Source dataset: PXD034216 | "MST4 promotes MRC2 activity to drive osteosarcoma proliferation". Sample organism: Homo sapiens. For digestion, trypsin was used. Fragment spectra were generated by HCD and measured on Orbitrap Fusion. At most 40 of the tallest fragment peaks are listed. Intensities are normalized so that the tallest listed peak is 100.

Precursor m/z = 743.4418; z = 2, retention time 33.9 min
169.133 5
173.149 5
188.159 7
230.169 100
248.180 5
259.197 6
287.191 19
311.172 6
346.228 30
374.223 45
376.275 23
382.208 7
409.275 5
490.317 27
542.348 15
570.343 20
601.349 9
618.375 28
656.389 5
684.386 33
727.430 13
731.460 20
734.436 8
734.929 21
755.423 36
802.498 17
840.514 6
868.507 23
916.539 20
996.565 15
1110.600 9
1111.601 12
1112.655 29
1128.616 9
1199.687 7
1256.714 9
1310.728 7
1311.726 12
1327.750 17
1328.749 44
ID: [TMT6plex]-GSPVNALQNK[TMT6plex] (confident, 99%)
Mods: a TMT 6/10/11-plex tag on the N-terminus and a TMT 6/10/11-plex tag on K10; Formula: C59[13C]8H114N16[15N]2O19; Error: -1.8 ppm; Explained intensity: 83%; Bonds covered: 8 of 9; Protein match: THO complex subunit 2 (THOC2, Q8NI27); Protein's organism: Homo sapiens; Neutral mass: 1484.869 Da; Residues the ladder does not order: P3-V4
What each peak is: 376.275 y1 | 490.317 y2 | 618.375 y3 | 731.460 y4 | 802.498 y5 | 916.539 y6 | 1112.655 y8 | 1199.687 y9 | 287.191 b1 | 374.223 b2 | 570.343 b4 | 684.386 b5 | 755.423 b6 | 868.507 b7 | 996.565 b8 | 1110.600 b9 | 601.349 y3-17 | 259.197 a1 | 346.228 a2 | 542.348 a4 | 656.389 a5 | 727.430 a6 | 840.514 a7 | 734.436 precursor-18^2 | 734.929 precursor-17^2 | 311.172 PVN internal | 382.208 PVNA internal | 230.169 whole tag | 1111.601 b9 iso1